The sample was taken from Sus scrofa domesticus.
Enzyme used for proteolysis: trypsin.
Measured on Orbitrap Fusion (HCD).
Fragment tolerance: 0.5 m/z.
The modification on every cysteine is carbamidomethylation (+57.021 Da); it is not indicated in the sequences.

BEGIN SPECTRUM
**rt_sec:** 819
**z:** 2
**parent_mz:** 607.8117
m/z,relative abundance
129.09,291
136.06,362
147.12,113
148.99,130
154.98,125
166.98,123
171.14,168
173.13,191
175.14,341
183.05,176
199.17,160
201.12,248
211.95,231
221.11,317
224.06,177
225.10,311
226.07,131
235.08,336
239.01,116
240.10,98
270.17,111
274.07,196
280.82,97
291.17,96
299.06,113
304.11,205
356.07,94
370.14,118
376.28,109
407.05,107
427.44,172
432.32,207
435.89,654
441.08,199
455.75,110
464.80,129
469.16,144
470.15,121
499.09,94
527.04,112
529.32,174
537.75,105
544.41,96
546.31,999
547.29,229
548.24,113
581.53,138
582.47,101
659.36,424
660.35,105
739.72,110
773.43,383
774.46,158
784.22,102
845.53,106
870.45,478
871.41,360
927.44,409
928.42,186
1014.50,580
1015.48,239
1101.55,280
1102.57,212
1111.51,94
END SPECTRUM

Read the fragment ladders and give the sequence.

Neutral mass 1213.609 Da (precursor m/z 607.8117, 2+).

From the C-terminus, the y series, with water plus one proton (19.018) as its origin:
y1 175.14: +156.12 = R
y2 304.11: +128.97 = E
y3 432.32: +128.21 = K/Q
y4 546.31: +113.99 = N
y5 659.36: +113.05 = L/I
y6 773.43: +114.07 = N
y7 870.45: +97.02 = P
y8 927.44: +56.99 = G
y9 1014.50: +87.06 = S
y10 1101.55: +87.05 = S
Last y ion to whole peptide (MH+): 113.07 = L/I

The peptide assignment is LSSGPNINQER, for which the calculated mass is 1213.605 Da. Caveat: nothing in these steps tells L from I or K from Q.

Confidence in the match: firm, 99%
Peak identities:
a(2)+ 173.13
y(1)+ 175.14
b(2)-H2O+ 183.05
b(2)+ 201.12
b(3)-H2O+ 270.17
y(2)+ 304.11
y(3)+ 432.32
y(7)++ 435.89
y(4)+ 546.31
y(4)+ isotope 547.29
y(5)+ 659.36
y(5)+ isotope 660.35
y(6)+ 773.43
y(6)+ isotope 774.46
y(7)+ 870.45
y(8)+ 927.44
y(8)+ isotope 928.42
y(9)+ 1014.50
y(9)+ isotope 1015.48
y(10)+ 1101.55
y(10)+ isotope 1102.57